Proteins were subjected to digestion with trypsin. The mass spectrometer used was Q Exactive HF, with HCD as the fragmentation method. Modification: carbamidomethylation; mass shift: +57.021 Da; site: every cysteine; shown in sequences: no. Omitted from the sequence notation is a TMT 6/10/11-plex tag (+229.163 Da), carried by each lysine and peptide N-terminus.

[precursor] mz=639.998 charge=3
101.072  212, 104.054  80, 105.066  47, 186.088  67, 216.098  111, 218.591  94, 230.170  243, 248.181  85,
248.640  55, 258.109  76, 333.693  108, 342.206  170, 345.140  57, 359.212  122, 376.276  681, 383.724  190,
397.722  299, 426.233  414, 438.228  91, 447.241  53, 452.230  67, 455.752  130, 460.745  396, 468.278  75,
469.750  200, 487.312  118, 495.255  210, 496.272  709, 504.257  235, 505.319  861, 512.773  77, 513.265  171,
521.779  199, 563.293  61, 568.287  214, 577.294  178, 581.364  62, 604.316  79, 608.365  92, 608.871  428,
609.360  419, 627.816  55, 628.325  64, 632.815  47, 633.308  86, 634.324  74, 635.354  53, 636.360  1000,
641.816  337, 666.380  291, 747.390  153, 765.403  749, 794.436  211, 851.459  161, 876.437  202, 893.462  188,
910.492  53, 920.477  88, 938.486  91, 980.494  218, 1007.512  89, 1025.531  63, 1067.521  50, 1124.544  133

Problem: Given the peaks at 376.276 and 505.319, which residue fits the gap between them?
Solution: Gap 129.043: glutamate (E), residue mass 129.043.

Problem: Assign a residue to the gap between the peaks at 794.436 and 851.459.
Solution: Peak-to-peak difference 57.023; matches glycine (G), residue mass 57.021.

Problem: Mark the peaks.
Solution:
| m/z | ion |
|---|---|
| 636.360 | y(3) |
| 505.319 | y(2) |
| 765.403 | y(4) |
| 496.272 | b(2) |
| 376.276 | y(1) |
| 609.360 | b(3) |
| 426.233 | b(6)++ |
| 460.745 | b(7)-H2O++ |
| 641.816 | b(10)++ |
| 397.722 | b(5)++ |
| 666.380 | b(4) |
| 230.170 | intact tag |
| 504.257 | b(8)-H2O++ |
| 980.494 | y(6) |
| 568.287 | b(9)-H2O++ |
| 101.072 | Imm-Q |
| 794.436 | b(5) |
| 876.437 | y(5)-NH3 |
| 469.750 | b(7)++ |
| 893.462 | y(5) |
| 577.294 | b(9)++ |
| 513.265 | b(8)++ |
| 851.459 | b(6) |
| 747.390 | y(4)-H2O |
| 1124.544 | y(8) |
| 359.212 | b(1) |
| 487.312 | y(2)-H2O |
| 216.098 | int SQ |
| 333.693 | b(4)++ |
| 438.228 | y(5)-H2O++ |
| 938.486 | b(7) |
| 1007.512 | b(8)-H2O |
| 920.477 | b(7)-H2O |
| 633.308 | b(10)-NH3++ |
| 104.054 | Imm-M |
| 258.109 | int QE |
| 468.278 | a(2) |
| 634.324 | p-NH3+++ |
| 186.088 | int GQ |
| 1025.531 | b(8) |
| 581.364 | a(3) |
| 345.140 | int SQE |
| 248.640 | b(2)++ |
| 910.492 | a(7) |
| 1067.521 | y(7) |
| 632.815 | b(10)-H2O++ |

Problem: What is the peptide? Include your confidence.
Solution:
- EHLGQGSSQEMEK | 99%